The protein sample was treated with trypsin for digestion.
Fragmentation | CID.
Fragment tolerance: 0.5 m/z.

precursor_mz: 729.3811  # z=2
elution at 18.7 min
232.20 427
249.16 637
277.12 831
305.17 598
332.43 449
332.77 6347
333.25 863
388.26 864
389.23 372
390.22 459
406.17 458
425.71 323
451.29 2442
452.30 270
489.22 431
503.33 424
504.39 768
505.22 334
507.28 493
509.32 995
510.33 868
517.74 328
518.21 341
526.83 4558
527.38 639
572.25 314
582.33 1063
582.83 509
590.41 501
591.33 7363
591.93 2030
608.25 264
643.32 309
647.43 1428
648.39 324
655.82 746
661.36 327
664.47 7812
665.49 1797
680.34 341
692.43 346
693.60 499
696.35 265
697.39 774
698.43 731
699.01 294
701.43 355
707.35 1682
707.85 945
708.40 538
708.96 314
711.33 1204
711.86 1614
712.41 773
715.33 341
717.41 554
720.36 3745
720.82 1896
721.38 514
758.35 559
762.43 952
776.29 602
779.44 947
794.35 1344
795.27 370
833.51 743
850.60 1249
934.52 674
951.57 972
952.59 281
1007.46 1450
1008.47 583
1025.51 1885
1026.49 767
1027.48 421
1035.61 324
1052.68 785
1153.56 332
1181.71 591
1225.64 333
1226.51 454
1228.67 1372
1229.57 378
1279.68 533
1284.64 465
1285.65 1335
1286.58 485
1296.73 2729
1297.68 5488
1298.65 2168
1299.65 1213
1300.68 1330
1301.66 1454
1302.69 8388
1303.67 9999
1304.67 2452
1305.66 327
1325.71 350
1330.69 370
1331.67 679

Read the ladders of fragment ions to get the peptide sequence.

The neutral mass of the precursor (m/z 729.3811, 2+) is 1456.748 Da.

The y-ion series, read from the C-terminus, with a start of 19.018 (water plus a proton):
y1 451.29: +432.27 = K(+304.21)
y3 664.47: +213.18 = tentatively G + R, or N + V, order unknown
y4 779.44: +114.97 = D
y5 850.60: +71.16 = A
y6 951.57: +100.97 = T
y7 1052.68: +101.11 = T
y8 1181.71: +129.03 = E
End of the y ladder to MH+: 276.04 = tentatively E + F, or E + M(+15.99), or L/I + Y, order unknown

b series, read from the N-terminus, starting from a proton (1.007):
b2 277.12: +276.11 = tentatively E + F, or E + M(+15.99), or L/I + Y, order unknown
b3 406.17: +129.05 = E
b4 507.28: +101.11 = T
b5 608.25: +100.97 = T
b? 794.35: +186.10 = tentatively W, or A + D, or E + G, or S + V, order unknown
b? 1007.46: +213.11 = tentatively G + R, or N + V, order unknown
Going from the last b ion to the whole peptide (MH+ minus water): 432.28 = K(+304.21)

Putting the steps together: [276.11 Da]ETTAD[213.11 Da]K[TMTpro]. This is not a full sequence.

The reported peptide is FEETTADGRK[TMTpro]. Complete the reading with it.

276.11 = FE (calculated 276.111)
213.11 = GR (calculated 213.123)
The whole peptide comes to 1456.748 Da, against 1456.748 measured.

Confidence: 0.99
Ion assignments:
m/z 664.47: y3
m/z 591.33: y8++
m/z 526.83: y7++
m/z 720.36: precursor-H2O++
m/z 451.29: y1
m/z 665.49: y3 M+1
m/z 1007.46: b9
m/z 794.35: b7
m/z 850.60: y5
m/z 951.57: y6
m/z 762.43: y4-NH3
m/z 779.44: y4
m/z 388.26: b3-H2O
m/z 277.12: b2
m/z 1052.68: y7
m/z 934.52: y6-NH3
m/z 249.16: a2
m/z 776.29: b7-H2O
m/z 1181.71: y8
m/z 1008.47: b9 M+1
m/z 507.28: b4
m/z 406.17: b3
m/z 489.22: b4-H2O
m/z 795.27: b7 M+1
m/z 661.36: b6-H2O
m/z 1035.61: y7-NH3
m/z 952.59: y6 M+1
m/z 452.30: y1 M+1
m/z 608.25: b5